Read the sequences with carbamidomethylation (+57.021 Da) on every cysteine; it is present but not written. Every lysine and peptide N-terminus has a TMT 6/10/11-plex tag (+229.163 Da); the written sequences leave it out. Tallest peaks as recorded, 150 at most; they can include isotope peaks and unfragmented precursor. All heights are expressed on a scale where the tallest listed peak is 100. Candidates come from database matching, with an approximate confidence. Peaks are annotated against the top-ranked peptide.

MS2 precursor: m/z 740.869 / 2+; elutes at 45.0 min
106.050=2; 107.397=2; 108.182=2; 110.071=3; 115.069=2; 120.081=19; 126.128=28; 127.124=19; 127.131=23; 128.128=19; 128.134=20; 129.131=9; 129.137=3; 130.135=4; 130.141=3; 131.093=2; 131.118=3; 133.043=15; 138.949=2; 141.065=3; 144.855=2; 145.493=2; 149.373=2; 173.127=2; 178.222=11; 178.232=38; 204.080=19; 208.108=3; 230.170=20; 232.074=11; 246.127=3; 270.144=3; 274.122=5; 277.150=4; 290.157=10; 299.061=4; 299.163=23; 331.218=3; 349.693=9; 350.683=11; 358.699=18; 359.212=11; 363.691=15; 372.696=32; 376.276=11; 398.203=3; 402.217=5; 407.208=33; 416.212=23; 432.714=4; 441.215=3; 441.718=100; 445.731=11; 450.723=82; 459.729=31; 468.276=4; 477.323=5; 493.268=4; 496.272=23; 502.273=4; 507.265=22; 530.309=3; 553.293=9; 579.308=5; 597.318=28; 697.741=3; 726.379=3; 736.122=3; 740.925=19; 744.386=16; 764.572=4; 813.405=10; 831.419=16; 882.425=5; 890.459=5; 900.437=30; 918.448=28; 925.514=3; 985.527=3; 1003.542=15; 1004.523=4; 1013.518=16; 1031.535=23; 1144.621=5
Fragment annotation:
  106.05 y1
  359.21 b1
  496.27 b2
  597.32 b3
  744.39 b4
  831.42 b5
  416.21 b5^2
  918.45 b6
  459.73 b6^2
  1031.54 b7
  1144.62 b8
  579.31 b3-18
  726.38 b4-18
  813.41 b5-18
  407.21 b5-18^2
  900.44 b6-18
  450.72 b6-18^2
  1013.52 b7-18
  507.27 b7-18^2
  331.22 a1
  468.28 a2
  890.46 a6
  1003.54 a7
  204.08 internal-CA-28
  232.07 internal-CA
  246.13 internal-LC-28
  274.12 internal-LC
  110.07 Imm-H
  120.08 Imm-F
  133.04 Imm-C(cam)
  230.17 whole tag
  126.13 reporter ion
  127.12 reporter ion
  127.13 reporter ion
  128.13 reporter ion
  128.13 reporter ion
  129.13 reporter ion
  129.14 reporter ion
  130.14 reporter ion
  130.14 reporter ion
Sequence: EHTFSSLLCAS [very strong]
Mods: only the fixed ones; Molecular formula: C61[13C]4H102N15[15N]O21S; Theoretical neutral mass: 1479.7231 Da; Backbone bonds with an ion: 9 of 10; Order taken from the database: C9-A10

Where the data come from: Organism(s): Rattus norvegicus. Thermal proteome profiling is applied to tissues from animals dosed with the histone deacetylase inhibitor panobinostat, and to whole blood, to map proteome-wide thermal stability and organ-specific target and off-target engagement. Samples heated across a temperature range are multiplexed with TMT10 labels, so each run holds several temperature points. Digestion protease: trypsin. Fragmentation by HCD; spectra measured on Q Exactive.